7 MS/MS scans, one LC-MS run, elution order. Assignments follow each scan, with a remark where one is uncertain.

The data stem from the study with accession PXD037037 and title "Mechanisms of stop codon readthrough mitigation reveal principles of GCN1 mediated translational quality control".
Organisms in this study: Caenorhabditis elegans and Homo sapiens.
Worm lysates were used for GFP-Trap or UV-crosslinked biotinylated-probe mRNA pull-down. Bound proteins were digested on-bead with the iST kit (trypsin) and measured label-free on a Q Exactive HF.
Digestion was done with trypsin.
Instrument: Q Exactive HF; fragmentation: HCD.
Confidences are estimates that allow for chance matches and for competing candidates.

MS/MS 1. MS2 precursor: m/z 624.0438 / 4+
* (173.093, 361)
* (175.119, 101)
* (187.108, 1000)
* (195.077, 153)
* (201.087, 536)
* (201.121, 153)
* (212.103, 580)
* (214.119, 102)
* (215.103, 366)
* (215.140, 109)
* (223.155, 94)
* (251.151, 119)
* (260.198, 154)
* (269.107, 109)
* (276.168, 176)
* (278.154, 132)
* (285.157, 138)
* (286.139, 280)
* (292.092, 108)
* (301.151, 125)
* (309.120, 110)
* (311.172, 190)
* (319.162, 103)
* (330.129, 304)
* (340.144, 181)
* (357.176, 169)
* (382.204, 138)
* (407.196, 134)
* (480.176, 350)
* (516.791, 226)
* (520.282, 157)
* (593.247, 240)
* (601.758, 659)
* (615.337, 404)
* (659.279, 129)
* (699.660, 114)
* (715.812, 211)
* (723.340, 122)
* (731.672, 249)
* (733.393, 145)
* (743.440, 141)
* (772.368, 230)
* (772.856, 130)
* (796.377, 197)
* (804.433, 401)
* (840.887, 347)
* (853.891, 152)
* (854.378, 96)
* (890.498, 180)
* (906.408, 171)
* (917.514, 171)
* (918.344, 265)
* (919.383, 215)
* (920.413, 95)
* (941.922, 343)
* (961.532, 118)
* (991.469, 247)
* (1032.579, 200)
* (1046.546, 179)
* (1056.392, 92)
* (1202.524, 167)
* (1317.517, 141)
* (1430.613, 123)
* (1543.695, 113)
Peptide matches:
* SVNPNVAMHLIDQ[Deamidated]RPPEDC[Carbamidomethyl]GDK	very weak, 30%
* something unlisted	moderate, 70%
Identified fragments: 187.108 [b2] | 285.157 [int NVA] | 301.151 [b3] | 311.172 [int VNP] | 319.162 [y3] | 340.144 [int AMH] | 593.247 [y10-NH3^2] | 601.758 [y10^2] | 659.279 [y11^2] | 715.812 [y12^2] | 731.672 [y19^3] | 772.368 [y13^2] | 796.377 [b8-NH3] | 840.887 [y14^2] | 906.408 [y15^2] | 941.922 [y16^2] | 991.469 [y17^2] | 1202.524 [y10] | 1317.517 [y11] | 1430.613 [y12] | 1543.695 [y13]

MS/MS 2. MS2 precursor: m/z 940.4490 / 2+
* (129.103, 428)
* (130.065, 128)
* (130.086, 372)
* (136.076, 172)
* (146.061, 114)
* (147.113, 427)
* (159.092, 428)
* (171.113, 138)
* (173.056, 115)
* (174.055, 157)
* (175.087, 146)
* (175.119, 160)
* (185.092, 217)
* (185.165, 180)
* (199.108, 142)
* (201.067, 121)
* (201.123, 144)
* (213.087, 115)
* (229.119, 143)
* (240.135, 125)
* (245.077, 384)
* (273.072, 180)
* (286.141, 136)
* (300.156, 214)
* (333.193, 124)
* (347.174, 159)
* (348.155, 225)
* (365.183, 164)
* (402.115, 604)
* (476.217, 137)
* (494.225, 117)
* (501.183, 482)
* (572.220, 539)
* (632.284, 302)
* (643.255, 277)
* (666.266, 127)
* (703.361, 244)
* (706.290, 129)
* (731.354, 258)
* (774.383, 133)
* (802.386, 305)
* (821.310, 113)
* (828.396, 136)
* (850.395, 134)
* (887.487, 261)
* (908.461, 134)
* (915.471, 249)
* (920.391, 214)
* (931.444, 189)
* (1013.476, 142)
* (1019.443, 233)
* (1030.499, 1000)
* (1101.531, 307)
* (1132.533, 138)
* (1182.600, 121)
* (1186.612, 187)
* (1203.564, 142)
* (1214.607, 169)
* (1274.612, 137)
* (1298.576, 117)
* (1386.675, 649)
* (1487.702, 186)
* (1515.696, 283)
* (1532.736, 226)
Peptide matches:
* RMSQEVAIDALGDEW[Dioxidation]K	strong, 90%
PTMs: dioxidation on W15 | Protein's organism: Caenorhabditis elegans
Identified fragments: 129.103 [y1-H2O] | 130.086 [y1-NH3] | 147.113 [y1] | 159.092 [imm. W] | 171.113 [int VA] | 173.056 [int GD] | 201.123 [int EV-CO] | 229.119 [int EV] | 245.077 [int DE] | 286.141 [int LGD] | 300.156 [int EVA] | 347.174 [y2-H2O] | 348.155 [y2-NH3] | 365.183 [y2] | 476.217 [y3-H2O] | 494.225 [y3] | 632.284 [b5] | 666.266 [y5] | 703.361 [a6] | 731.354 [b6] | 802.386 [b7] | 850.395 [y7] | 915.471 [b8] | 931.444 [p-H2O^2] | 1013.476 [b9-NH3] | 1030.499 [b9] | 1101.531 [b10] | 1132.533 [y10-NH3] | 1214.607 [b11] | 1386.675 [b13] | 1487.702 [y13-H2O] | 1515.696 [b14]

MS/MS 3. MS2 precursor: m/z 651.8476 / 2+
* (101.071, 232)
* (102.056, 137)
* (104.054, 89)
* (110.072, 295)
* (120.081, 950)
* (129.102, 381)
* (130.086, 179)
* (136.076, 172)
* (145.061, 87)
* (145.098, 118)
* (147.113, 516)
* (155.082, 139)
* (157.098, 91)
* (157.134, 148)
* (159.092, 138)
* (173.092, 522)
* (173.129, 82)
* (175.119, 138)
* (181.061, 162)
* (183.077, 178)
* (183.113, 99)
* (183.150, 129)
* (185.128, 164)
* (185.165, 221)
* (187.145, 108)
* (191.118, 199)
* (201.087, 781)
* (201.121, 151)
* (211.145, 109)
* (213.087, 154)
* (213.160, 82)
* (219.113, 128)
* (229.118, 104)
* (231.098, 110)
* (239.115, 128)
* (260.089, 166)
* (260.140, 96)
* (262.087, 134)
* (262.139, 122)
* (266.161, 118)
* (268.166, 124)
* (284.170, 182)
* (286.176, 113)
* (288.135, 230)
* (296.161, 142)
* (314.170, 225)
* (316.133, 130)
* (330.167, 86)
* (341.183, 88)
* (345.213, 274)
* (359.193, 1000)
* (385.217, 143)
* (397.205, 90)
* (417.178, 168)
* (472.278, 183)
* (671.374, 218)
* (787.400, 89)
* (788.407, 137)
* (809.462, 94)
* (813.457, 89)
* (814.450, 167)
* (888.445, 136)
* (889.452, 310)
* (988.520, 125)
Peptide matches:
* EALVTWELPDK as its M+2 isotope	very strong, 99%
PTMs: none | Protein's organism: Caenorhabditis elegans
Identified fragments: 102.056 [a1] | 129.102 [y1-H2O] | 130.086 [y1-NH3] | 147.113 [y1] | 159.092 [imm. W] | 173.092 [a2] | 183.077 [b2-H2O] | 201.087 [b2] | 262.139 [y2] | 286.176 [a3] | 296.161 [b3-H2O] | 314.170 [b3] | 341.183 [y3-H2O] | 359.193 [y3] | 417.178 [int TWE] | 472.278 [y4] | 787.400 [y6] | 788.407 [y6+i] | 888.445 [y7] | 889.452 [y7+i]

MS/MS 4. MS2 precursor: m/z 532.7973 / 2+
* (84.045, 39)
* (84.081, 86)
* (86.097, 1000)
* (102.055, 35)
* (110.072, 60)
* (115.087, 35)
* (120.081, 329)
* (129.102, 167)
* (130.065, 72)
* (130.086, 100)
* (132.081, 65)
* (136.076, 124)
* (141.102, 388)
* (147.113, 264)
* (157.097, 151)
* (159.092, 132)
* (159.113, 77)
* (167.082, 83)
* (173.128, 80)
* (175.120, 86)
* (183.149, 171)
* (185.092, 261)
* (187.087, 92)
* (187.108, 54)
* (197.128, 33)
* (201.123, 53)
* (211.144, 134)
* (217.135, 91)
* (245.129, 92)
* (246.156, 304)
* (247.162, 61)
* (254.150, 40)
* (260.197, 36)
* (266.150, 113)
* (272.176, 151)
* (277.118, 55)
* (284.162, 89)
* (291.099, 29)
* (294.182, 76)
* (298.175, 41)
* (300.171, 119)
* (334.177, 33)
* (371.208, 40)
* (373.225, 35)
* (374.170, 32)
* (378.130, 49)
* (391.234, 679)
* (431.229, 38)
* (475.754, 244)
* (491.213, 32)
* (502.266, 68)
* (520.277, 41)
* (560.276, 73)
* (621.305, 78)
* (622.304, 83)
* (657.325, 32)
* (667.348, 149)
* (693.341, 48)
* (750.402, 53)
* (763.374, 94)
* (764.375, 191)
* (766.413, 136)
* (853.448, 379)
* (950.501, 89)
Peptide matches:
* LPSVFEPFK as its M+1 isotope	very strong, 99%
PTMs: none | Protein's organism: Caenorhabditis elegans
Identified fragments: 84.045 [imm. E-H2O] | 84.081 [imm. K-NH3] | 86.097 [imm. L/I] | 102.055 [imm. E] | 120.081 [imm. F] | 129.102 [y1-H2O] | 130.086 [y1-NH3] | 147.113 [y1] | 157.097 [int PS-CO] | 159.113 [int SV-CO] | 167.082 [int PS-H2O] | 183.149 [a2] | 185.092 [int PS] | 187.108 [int SV] | 211.144 [b2] | 217.135 [int PF-CO] | 245.129 [int PF] | 266.150 [int PSV-H2O] | 277.118 [int FE] | 284.162 [int PSV] | 294.182 [y2] | 298.175 [b3] | 334.177 [y5^2] | 373.225 [y3-H2O] | 374.170 [int FEP] | 391.234 [y3] | 431.229 [int PSVF] | 475.754 [y8^2] | 502.266 [y4-H2O] | 520.277 [y4] | 560.276 [int PSVFE] | 657.325 [int PSVFEP] | 667.348 [y5] | 766.413 [y6] | 853.448 [y7] | 950.501 [y8]

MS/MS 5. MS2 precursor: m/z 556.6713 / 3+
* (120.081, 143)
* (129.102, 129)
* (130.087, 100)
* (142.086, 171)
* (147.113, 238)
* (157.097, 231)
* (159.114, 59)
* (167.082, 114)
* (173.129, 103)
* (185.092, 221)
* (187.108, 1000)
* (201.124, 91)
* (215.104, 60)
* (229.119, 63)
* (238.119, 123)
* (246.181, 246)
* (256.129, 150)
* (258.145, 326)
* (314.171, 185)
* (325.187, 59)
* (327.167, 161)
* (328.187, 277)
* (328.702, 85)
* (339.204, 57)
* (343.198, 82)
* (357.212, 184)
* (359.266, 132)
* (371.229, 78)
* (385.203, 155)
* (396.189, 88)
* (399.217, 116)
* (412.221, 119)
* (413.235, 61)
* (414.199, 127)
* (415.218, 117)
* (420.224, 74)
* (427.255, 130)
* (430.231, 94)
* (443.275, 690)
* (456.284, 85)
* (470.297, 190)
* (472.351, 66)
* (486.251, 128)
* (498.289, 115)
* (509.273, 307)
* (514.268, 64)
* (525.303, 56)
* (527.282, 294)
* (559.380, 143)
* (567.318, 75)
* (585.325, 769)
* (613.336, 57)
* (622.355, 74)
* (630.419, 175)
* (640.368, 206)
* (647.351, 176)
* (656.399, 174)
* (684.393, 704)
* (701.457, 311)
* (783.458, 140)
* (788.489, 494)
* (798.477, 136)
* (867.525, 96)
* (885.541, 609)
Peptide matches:
* VAK[Carboxymethyl]IDVVPSAASLIVK	weak, 55%
* something unlisted	weak, 45%
Identified fragments: 129.102 [y1-H2O] | 130.087 [y1-NH3] | 147.113 [y1] | 157.097 [int PS-CO] | 167.082 [int PS-H2O] | 173.129 [int SL-CO] | 185.092 [int PS] | 187.108 [int DV-CO] | 201.124 [int SL] | 215.104 [int DV] | 229.119 [int ID] | 238.119 [int PSA-H2O] | 246.181 [y2] | 256.129 [int PSA] | 258.145 [int AK[Carboxymethyl]] | 314.171 [int DVV] | 327.167 [int PSAA] | 328.187 [int IDV] | 339.204 [b3-H2O] | 343.198 [int AASL] | 357.212 [b3] | 359.266 [y3] | 371.229 [int AK[Carboxymethyl]I] | 414.199 [int PSAAS] | 415.218 [int K[Carboxymethyl]ID] | 427.255 [int IDVV] | 443.275 [y9^2] | 470.297 [b4] | 472.351 [y4] | 527.282 [int PSAASL] | 559.380 [y5] | 567.318 [b5-H2O] | 585.325 [b5] | 630.419 [y6] | 656.399 [y13^2] | 684.393 [b6] | 701.457 [y7] | 783.458 [b7] | 788.489 [y8] | 867.525 [y9-H2O] | 885.541 [y9]

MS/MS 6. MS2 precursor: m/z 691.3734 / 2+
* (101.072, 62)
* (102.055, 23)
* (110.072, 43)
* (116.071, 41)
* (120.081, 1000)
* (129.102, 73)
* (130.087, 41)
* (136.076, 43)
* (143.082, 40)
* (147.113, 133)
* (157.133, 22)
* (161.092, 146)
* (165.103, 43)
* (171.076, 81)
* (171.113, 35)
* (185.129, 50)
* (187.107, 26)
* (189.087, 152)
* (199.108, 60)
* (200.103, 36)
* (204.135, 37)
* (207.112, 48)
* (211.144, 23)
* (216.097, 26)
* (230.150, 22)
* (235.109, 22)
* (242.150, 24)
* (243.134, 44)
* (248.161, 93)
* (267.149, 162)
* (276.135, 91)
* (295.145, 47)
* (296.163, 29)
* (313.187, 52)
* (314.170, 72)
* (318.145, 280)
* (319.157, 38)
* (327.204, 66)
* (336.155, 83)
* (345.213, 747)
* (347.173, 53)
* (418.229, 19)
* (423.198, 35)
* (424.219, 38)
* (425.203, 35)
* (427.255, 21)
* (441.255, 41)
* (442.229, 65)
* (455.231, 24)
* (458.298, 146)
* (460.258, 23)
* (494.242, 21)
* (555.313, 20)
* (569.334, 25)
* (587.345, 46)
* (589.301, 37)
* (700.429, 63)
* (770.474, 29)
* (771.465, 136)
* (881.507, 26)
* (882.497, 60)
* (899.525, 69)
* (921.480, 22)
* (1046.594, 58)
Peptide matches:
* TSFFQALQ[Deamidated]IPTK	very strong, 99%
PTMs: deamidation on Q8 | Protein's organism: Caenorhabditis elegans
Identified fragments: 101.072 [imm. Q] | 120.081 [imm. F] | 129.102 [y1-H2O] | 130.087 [y1-NH3] | 147.113 [y1] | 157.133 [int AL-CO] | 161.092 [a2] | 171.076 [b2-H2O] | 171.113 [int PT-CO] | 185.129 [int AL] | 189.087 [b2] | 199.108 [int PT] | 200.103 [int QA] | 207.112 [int SF-CO] | 211.144 [int IP] | 230.150 [y2-H2O] | 235.109 [int SF] | 243.134 [int LQ[Deamidated]] | 248.161 [y2] | 267.149 [int FF-CO] | 276.135 [int FQ] | 295.145 [int FF] | 313.187 [int QAL] | 314.170 [int ALQ[Deamidated]] | 318.145 [b3-H2O] | 327.204 [y3-H2O] | 336.155 [b3] | 345.213 [y3] | 347.173 [int FQA] | 427.255 [int ALQ[Deamidated]I] | 441.255 [y8-H2O^2] | 442.229 [int QALQ[Deamidated]] | 458.298 [y4] | 460.258 [int FQAL] | 494.242 [int FFQA] | 569.334 [y5-H2O] | 587.345 [y5] | 700.429 [y6] | 771.465 [y7] | 881.507 [y8-H2O] | 882.497 [y8-NH3] | 899.525 [y8] | 1046.594 [y9]

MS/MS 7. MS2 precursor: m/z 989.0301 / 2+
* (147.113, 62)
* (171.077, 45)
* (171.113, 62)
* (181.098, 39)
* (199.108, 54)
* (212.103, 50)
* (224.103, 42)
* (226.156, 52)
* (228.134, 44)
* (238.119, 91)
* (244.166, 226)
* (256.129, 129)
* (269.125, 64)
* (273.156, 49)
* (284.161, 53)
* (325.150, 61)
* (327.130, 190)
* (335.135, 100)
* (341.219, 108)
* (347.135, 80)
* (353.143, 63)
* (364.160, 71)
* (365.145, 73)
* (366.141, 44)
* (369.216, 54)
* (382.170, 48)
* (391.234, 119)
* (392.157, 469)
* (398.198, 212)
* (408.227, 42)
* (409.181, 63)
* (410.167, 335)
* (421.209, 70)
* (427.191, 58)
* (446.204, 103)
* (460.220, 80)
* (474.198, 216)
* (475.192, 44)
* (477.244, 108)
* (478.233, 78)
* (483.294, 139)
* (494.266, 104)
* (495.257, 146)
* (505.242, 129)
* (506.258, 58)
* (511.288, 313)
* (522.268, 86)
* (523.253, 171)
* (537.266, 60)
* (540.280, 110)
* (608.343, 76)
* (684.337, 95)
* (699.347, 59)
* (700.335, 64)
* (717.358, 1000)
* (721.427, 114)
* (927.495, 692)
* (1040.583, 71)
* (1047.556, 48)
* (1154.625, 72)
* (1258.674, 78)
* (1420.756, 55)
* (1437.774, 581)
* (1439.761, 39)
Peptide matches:
* NGPTGLP[Oxidation]GLNIPIPNDFPK	moderate, 70%
* something unlisted	very weak, 30%
Identified fragments: 147.113 [y1] | 171.077 [int P[Oxidation]G] | 171.113 [int GL] | 181.098 [int PT-H2O] | 199.108 [int PT] | 212.103 [int PN] | 226.156 [y2-H2O] | 228.134 [int LN] | 238.119 [int GPT-H2O] | 244.166 [y2] | 256.129 [int GPT] | 269.125 [b3] | 284.161 [int GLP[Oxidation]] | 327.130 [int PND] | 341.219 [int LNI] | 353.143 [b4-NH3] | 369.216 [int PTGL] | 391.234 [y3] | 409.181 [b5-H2O] | 410.167 [b5-NH3] | 427.191 [b5] | 474.198 [int PNDF] | 506.258 [y4] | 511.288 [int P[Oxidation]GLNI] | 522.268 [b6-H2O] | 523.253 [b6-NH3] | 537.266 [int PIPND] | 540.280 [b6] | 608.343 [int P[Oxidation]GLNIP] | 684.337 [int PIPNDF] | 699.347 [y6-H2O] | 700.335 [y6-NH3] | 717.358 [y6] | 927.495 [y8] | 1040.583 [y9] | 1154.625 [y10] | 1420.756 [y13-NH3] | 1437.774 [y13]